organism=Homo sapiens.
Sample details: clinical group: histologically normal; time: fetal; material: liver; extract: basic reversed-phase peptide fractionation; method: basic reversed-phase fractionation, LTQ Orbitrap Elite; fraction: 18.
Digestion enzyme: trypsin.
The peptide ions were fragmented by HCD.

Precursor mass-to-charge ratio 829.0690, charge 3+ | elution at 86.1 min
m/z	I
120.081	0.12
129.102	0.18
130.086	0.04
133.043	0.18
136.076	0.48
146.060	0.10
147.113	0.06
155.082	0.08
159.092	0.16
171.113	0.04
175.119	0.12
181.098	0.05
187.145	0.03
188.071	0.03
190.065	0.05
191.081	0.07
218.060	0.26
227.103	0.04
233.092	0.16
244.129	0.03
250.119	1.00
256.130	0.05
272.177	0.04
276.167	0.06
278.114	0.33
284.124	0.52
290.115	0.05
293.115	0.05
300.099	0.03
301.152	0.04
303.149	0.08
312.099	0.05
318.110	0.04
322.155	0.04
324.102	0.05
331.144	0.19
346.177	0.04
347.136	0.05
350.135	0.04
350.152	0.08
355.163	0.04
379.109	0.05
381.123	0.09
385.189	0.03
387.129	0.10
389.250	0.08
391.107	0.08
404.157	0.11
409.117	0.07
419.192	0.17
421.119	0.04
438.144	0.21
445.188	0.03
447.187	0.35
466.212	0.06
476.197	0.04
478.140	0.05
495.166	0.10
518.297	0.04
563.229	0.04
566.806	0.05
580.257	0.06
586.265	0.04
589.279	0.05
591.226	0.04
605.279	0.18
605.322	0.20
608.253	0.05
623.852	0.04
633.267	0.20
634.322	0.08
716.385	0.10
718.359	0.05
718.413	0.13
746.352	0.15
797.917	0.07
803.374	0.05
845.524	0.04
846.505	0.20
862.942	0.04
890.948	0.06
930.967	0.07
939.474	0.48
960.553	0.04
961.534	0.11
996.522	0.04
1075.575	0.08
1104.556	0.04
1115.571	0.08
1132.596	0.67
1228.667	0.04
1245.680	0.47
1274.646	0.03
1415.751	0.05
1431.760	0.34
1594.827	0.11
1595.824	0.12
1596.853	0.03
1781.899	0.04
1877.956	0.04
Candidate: NYC[+57.0215]GLPGEYWLGNDKISQ[+0.9840]LTR
Assignment confidence: 0.99
Monoisotopic mass: 2484.1744 Da | Intensity explained: 74% | Source protein: Fibrinogen beta chain (FGB, P02675) | Residues: 314-334 | Organism: Homo sapiens
Identified fragments:
250.119: a2
1132.596: y10
284.124: internal PGE
136.076: immonium Y
939.474: y16++
1245.680: y11
447.187: internal PGEY
1431.760: y12
278.114: b2
218.060: internal C[+57.0215]G
438.144: b3
605.322: y5
633.267: internal PGEYW
846.505: y7
331.144: internal C[+57.0215]GL
133.043: immonium C(cam)
159.092: immonium W
746.352: internal PGEYWL
718.413: y6
175.119: y1
1595.824: y13 M+1
1594.827: y13
961.534: y8
716.385: y12++
495.166: b4
381.123: internal YC[+57.0215]G
1075.575: y9
350.152: internal YW
155.082: internal PG
389.250: y3
1115.571: y10-NH3
930.967: y16-NH3++
797.917: y13++
890.948: y15++
580.257: a5
276.167: y2
478.140: b4-NH3
190.065: internal C[+57.0215]G-CO
293.115: internal EY
566.806: y10++
608.253: b5
324.102: internal YC[+57.0215]
591.226: b5-NH3
421.119: b3-NH3
518.297: y4
322.155: internal YW-CO
171.113: internal GL
1877.956: y16
350.135: internal GEY
244.129: internal DK